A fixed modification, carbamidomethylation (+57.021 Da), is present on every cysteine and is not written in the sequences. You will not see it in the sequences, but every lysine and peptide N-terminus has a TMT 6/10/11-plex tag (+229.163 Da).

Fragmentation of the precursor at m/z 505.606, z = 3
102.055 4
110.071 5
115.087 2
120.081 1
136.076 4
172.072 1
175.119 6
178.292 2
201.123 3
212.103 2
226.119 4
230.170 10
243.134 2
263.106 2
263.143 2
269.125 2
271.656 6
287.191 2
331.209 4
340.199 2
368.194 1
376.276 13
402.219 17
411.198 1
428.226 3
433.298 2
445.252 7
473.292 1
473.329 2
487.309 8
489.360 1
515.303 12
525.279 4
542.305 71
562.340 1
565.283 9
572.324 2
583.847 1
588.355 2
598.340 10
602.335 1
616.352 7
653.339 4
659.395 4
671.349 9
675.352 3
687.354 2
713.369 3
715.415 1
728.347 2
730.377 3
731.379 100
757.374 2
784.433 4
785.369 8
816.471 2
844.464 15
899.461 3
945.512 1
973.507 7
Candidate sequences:
#1 GN[+0.9840]LTDLEPNGVR | 99%
PTMs: deamidation on N2 | Chemical formula: C61[13C]4H108N17[15N]O23 | Monoisotopic mass: 1513.7939 Da | Intensity explained: 80% | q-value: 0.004 | Organism: Mus musculus | Neutral mass: 1513.796 Da | Order not fixed by the main ion series: G10-V11
Marked peaks:
ion	m/z
immonium E	102.055
internal-NG	172.072
y1	175.119
internal-PN	212.103
whole tag	230.170
internal-LE	243.134
y5-17^2	263.143
internal-PNG	269.125
y5^2	271.656
b1	287.191
y3	331.209
internal-PNGV	368.194
b2	402.219
y4-17	428.226
y4	445.252
a3	487.309
b3	515.303
y5-17	525.279
y5	542.305
a4	588.355
b4-18	598.340
b4	616.352
y6-18	653.339
y6	671.349
b5-18	713.369
b5	731.379
y7	784.433
a6	816.471
b6	844.464
y8	899.461
a7	945.512
b7	973.507

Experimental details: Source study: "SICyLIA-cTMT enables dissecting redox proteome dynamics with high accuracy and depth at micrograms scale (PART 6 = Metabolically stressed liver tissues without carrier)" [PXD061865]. The biological material was derived from Mus musculus. Liver lysed in SDS buffer with light IAA; reversible oxidations reduced with DTT and alkylated with heavy IAA; TCA precipitation, Lys-C/trypsin digestion, TMT labelling, high-pH reverse-phase fractionation, nano-LC-MS/MS on Orbitrap Fusion Lumos; MaxQuant. Recorded for this sample: strain: C57BL/6J background; material: liver; tmt channels: wild type and ob/ob mouse livers. Cleaved with trypsin. Mass spectrometer: Orbitrap Fusion Lumos. The software merged each recognised isotope cluster into one peak at charge 1.